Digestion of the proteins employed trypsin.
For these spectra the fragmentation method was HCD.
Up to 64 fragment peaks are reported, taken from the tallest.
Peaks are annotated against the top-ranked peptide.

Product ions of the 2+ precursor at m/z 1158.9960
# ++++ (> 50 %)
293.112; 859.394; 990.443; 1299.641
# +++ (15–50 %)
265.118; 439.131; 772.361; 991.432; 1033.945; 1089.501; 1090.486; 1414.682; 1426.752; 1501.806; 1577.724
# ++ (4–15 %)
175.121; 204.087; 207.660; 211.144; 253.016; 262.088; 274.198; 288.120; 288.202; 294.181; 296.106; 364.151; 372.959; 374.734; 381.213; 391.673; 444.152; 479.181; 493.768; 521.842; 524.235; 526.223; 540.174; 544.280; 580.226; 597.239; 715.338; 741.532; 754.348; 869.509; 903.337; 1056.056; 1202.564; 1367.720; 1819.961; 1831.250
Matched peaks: 294.18 = y2+ +FK, 381.21 = y3+ +S, 544.28 = y4+ +Y, 715.34 = y6+ +GN, 772.36 = y7+ +G, 859.39 = y8+ +S, 990.44 = y9+ +M, 1089.50 = y10+ +V, 1299.64 = y12+ +PI, 1414.68 = y13+ +D, 1577.72 = y14+ +Y, 293.11 = b2+ +YE, 364.15 = b3+ +A, 479.18 = b4+ +D, 580.23 = b5+ +T, 754.35 = y7-H2O+, 265.12 = a2+, 211.14 = int. PI, 262.09 = int. TC[+57.0215], 288.12 = int. ADT, 439.13 = int. C[+57.0215]YD, 540.17 = int. DTC[+57.0215]Y
Possible peptides:
1) YEADTC[+57.0215]YDPIVMSGGNYSFK (confident)
Modifications: carbamidomethylation on C6
Elemental formula: C102H145N23O35S2
Bond coverage: 15 of 19
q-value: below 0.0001
Measured neutral mass: 2315.977 Da